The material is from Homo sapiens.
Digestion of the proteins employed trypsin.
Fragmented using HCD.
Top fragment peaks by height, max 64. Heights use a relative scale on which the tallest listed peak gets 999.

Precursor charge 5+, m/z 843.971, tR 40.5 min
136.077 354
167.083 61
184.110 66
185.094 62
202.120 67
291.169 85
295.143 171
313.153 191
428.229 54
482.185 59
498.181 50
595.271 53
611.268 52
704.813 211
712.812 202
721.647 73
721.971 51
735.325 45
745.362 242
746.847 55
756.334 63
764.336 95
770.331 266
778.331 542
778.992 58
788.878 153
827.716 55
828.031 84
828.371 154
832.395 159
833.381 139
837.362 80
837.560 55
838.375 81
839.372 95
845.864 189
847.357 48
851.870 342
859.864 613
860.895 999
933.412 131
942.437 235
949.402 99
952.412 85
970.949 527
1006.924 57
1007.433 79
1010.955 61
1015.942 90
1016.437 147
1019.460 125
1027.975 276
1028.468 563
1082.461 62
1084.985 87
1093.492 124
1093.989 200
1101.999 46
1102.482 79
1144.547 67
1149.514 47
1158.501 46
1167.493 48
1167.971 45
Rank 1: [+42.0106]-MNGHISNHPSSFGM[+15.9949]YPSQMNGYGSSPTFSQTDREHGSK (weak); alternatively [+42.0106]-M[+15.9949]NGHISNHPSSFGMYPSQMNGYGSSPTFSQTDREHGSK (very weak)
Positional isomers that this scan does not fully resolve.
Source protein: Epidermal growth factor receptor kinase substrate 8 (EPS8, Q12929)
Organism: Homo sapiens
Observed mass: 4214.819 Da
Peak assignments (top candidate): 136.077 imm Y, 167.083 int(PS-H2O), 185.094 int(PS), 291.169 y3, 295.143 int(PSQ-H2O), 313.153 int(PSQ), 428.229 y4, 482.185 b4, 595.271 b5, 704.813 b13++, 745.362 y13++, 778.331 b14++, 788.878 y14++, 832.395 y15++, 833.381 y23+++, 859.864 b15++, 933.412 b8, 942.437 y17++, 970.949 y18++, 1006.924 b18-H2O++, 1007.433 b18-NH3++, 1015.942 b18++, 1016.437 b18++ iso1, 1019.460 y19-NH3++, 1027.975 y19++, 1028.468 y19++ iso1, 1084.985 y20-NH3++, 1093.492 y20++, 1093.989 y20++ iso1, 1144.547 y10